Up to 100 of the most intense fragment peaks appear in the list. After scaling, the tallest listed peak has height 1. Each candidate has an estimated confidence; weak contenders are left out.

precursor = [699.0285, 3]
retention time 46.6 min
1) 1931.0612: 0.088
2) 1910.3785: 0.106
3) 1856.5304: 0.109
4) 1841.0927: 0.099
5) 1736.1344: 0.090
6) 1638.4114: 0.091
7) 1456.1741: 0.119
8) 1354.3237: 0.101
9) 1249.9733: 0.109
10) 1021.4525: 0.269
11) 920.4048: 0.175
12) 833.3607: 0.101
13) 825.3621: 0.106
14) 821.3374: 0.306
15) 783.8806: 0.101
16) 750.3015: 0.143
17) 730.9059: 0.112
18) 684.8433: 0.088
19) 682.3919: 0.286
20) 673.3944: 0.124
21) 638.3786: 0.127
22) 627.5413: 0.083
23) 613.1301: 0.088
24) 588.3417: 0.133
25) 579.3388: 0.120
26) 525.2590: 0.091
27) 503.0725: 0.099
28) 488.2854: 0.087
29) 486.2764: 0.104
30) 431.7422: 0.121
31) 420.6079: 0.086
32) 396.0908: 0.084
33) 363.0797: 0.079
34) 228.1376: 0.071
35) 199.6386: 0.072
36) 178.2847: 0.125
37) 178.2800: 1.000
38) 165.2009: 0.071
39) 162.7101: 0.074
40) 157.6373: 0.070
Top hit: HKPVDITAIVTVADDGGSSGR
How sure: 90%
Mods: none
Elemental formula: C88H147N27O32
Theoretical neutral mass: 2094.0705 Da
Error: -3.3 ppm
Matched intensity: 29%
Cleavages seen: 7 of 20
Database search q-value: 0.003
From protein: Gluconeogenesis factor (mgfK, O06974)
Taxon: Bacillus subtilis
Observed mass: 2094.064 Da
Residues the ladder does not order: H1-A8, D15-R21
What each peak is:
431.7422,b8^2
488.2854,b9^2
579.3388,b11-H2O^2
588.3417,b11^2
673.3944,b13^2
730.9059,b14^2
750.3015,y8
821.3374,y9
920.4048,y10
1021.4525,y11

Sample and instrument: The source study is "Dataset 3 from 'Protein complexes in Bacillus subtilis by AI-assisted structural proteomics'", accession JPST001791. The sample derives from Bacillus subtilis subsp. subtilis str. 168. Conditions of this sample: strain: 168; material: cells, soluble proteome; treatment: in-cell crosslinking with DSSO; extract: crosslinked peptides enriched by cation exchange and size exclusion chromatography. Proteins were subjected to digestion with trypsin. Which instrument? Orbitrap Fusion Lumos.